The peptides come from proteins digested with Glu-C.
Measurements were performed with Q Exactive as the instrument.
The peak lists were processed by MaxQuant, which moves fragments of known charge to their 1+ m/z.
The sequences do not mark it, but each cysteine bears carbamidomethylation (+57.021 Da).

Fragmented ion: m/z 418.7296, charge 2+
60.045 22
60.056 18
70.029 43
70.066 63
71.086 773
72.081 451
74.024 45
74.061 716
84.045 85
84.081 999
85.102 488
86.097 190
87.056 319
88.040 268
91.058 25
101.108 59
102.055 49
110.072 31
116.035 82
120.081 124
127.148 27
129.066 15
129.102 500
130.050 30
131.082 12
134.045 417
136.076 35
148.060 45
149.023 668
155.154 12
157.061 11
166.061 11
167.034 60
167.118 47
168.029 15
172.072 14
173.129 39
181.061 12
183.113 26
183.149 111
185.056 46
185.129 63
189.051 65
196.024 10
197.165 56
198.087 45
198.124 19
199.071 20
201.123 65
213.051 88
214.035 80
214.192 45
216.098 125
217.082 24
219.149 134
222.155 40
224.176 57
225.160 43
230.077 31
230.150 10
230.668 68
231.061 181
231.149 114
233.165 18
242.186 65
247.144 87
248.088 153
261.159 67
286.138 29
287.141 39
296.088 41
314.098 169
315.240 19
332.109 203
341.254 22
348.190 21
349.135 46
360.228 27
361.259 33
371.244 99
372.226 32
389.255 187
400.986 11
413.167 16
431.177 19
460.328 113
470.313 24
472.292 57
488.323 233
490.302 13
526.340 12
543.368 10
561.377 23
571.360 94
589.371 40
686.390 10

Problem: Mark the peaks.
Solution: y1 134.045, y2 248.088, y3 349.135, b2 242.186, b3 389.255, b4 488.323, b5 589.371, y1-H2O 116.035, y2-H2O 230.077, y2-NH3 231.061, y3-NH3 332.109, y4-NH3 431.177, b2-H2O 224.176, b2-NH3 225.160, b3-H2O 371.244, b3-NH3 372.226, b4-H2O 470.313, b5-H2O 571.360, b6-NH3 686.390, a1 101.108, a2 214.192, a3 361.259, a4 460.328, a5 561.377, internal FVT 348.190, internal LFV 360.228, immonium V 72.081, immonium T 74.061, immonium K-NH3 84.081, immonium L/I 86.097, immonium N 87.056, immonium D 88.040, immonium F 120.081

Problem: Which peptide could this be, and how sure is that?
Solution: {"KLFVTND": "secure"}

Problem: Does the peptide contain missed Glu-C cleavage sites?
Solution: Missed sites: 0.

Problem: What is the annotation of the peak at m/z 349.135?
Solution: Identity of m/z 349.135: y3 - the last 3 residues (TND), charge 1+.